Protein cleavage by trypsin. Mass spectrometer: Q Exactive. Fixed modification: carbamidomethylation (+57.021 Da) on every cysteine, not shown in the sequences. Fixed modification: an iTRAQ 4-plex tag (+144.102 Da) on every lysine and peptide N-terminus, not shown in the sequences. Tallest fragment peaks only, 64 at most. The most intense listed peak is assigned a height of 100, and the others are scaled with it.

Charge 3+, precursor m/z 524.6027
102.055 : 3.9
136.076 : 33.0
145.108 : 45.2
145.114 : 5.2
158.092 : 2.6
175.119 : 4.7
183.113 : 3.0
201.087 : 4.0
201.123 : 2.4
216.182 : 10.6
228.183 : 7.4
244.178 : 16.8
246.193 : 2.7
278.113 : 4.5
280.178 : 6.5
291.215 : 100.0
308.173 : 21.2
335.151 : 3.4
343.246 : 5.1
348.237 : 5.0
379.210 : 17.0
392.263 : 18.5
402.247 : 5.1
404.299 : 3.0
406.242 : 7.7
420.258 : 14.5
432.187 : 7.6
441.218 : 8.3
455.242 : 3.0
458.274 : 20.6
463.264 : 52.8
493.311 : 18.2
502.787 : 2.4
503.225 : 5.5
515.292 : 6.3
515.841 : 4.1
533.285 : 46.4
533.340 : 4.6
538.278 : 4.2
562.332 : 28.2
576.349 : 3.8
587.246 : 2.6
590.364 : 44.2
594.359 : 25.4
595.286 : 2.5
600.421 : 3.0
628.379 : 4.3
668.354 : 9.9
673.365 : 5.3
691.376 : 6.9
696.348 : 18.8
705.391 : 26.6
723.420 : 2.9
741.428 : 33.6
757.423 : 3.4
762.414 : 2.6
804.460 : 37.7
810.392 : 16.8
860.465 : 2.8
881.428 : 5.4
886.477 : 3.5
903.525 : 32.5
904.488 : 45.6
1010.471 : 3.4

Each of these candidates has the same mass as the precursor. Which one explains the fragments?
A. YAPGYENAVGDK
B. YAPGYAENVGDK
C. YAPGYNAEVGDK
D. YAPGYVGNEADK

YAPGYNAEVGDK, choice C.

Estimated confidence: 99%
Marked peaks:
  102.055 E immonium
  136.076 Y immonium
  145.108 cleaved tag
  201.087 internal AE
  278.113 internal YN
  280.178 a1
  291.215 y1
  308.173 b1
  379.210 b2
  406.242 y2
  432.187 internal PGYN
  463.264 y3
  503.225 internal PGYNA
  533.285 b4
  562.332 y4
  668.354 a5
  673.365 y5-H2O
  691.376 y5
  696.348 b5
  762.414 y6
  810.392 b6
  881.428 b7
  1010.471 b8